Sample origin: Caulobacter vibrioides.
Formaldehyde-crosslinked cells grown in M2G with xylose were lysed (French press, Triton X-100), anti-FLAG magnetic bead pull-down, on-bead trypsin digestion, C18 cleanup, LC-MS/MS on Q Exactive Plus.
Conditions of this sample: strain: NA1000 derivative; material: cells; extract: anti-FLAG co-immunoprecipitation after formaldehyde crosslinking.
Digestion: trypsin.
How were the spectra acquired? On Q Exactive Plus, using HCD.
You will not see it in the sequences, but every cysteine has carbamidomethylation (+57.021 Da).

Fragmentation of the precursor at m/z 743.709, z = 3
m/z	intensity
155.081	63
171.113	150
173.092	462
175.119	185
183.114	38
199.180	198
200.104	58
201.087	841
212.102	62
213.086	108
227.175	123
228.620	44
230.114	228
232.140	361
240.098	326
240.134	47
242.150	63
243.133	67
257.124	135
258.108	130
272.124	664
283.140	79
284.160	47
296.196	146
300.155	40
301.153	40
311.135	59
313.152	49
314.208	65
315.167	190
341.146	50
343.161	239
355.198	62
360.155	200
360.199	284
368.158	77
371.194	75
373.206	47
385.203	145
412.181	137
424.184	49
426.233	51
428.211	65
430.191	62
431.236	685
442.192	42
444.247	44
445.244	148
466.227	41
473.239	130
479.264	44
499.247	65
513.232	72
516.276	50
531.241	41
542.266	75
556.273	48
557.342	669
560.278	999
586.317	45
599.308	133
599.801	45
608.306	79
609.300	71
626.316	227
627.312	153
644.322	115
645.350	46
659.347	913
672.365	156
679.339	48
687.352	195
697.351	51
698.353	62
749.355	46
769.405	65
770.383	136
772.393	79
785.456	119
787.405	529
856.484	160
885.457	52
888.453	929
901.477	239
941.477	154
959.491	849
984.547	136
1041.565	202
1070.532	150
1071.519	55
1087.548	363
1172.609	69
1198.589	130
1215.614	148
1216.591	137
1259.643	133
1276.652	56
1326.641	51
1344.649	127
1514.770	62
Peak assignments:
175.119 y1 +R
232.140 y2 +G
360.199 y3 +Q
431.236 y4 +A
560.278 y5 +E
659.347 y6 +V
787.405 y7 +Q
888.453 y8 +T
959.491 y9 +A
1087.548 y10 +Q
1215.614 y11 +Q
608.306 y11²⁺
1344.649 y12 +E
201.087 b2 +AE
272.124 b3 +A
343.161 b4 +A
430.191 b5 +S
531.241 b6 +T
644.322 b7 +L
542.266 y5-H2O
770.383 y7-NH3
385.203 y7-H2O²⁺
941.477 y9-H2O
1198.589 y11-NH3
1326.641 y12-H2O
412.181 b5-H2O
513.232 b6-H2O
626.316 b7-H2O
697.351 b8-H2O
173.092 a2
315.167 a4
171.113 int. GL
200.104 int. QA
212.102 int. TQ-H2O
230.114 int. TQ
240.098 int. EQ-H2O
242.150 int. LAG
243.133 int. LE
257.124 int. QQ
258.108 int. EQ
300.155 int. GLE
371.194 int. LEQ
373.206 int. ASTL
428.211 int. GLEQ
499.247 int. LEQQ
Best hit: AEAASTLAGLEQQATQVEAQGR
Reliability: 99%
Modified residues: none
Chemical formula: C91H153N29O36
Calculated monoisotopic mass: 2228.1033 Da
Intensity explained: 68%
Observed mass: 2228.105 Da
Order not shown by the fragments: A1-E2, A8-L10
Another precursor seems to contribute: LLSMGGAAIDPATIR (2+), giving b2 227.175, b3 314.208, b4 445.244, y5 557.342, y6 672.365, y7 785.456, y8 856.484, y10 984.547, y11 1041.565, y12 1172.609, y13 1259.643